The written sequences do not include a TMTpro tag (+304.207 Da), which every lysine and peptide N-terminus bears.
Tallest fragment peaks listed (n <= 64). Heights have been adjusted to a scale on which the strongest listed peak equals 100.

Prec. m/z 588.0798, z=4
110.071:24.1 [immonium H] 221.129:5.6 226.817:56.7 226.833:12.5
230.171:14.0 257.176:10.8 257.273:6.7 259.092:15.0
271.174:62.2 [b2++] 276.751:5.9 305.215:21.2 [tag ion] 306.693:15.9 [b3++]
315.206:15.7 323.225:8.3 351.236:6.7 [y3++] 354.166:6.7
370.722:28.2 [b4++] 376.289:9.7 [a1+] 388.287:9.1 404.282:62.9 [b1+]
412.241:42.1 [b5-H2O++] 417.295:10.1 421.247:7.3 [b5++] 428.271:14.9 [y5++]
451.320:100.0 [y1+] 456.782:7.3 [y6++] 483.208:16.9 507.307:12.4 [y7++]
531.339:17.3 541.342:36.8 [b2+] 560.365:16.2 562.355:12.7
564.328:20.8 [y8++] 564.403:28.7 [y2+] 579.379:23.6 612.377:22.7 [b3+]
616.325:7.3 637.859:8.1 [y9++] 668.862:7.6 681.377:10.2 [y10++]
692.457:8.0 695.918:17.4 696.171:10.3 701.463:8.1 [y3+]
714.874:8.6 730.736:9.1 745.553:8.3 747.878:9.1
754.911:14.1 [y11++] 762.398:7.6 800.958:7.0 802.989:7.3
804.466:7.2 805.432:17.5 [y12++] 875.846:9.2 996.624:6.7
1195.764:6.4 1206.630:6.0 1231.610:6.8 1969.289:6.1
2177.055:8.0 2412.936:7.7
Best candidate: VHAQTFSFNTGGPHIK (prob. 99%)
Mods: only the fixed ones
Chemical formula: C95[13C]14H167N25[15N]4O28
Bond coverage: 14 of 15
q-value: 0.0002
Source protein: Putative lipoprotein (Bd0296, Q6MR05)
Protein's organism: Bdellovibrio bacteriovorus
Observed mass: 2348.290 Da
Order not shown by the fragments: G12-P13

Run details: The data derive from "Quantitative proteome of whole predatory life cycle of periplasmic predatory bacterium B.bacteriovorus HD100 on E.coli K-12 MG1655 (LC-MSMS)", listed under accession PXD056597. Organism(s): Bdellovibrio bacteriovorus HD100. Sample conditions: strain: HD100 and K-12 MG1655; material: cell pellet; genotype: wild type; medium: Ca/HEPES buffer. The enzyme used for digestion was trypsin. Spectra were acquired on Orbitrap Fusion Lumos.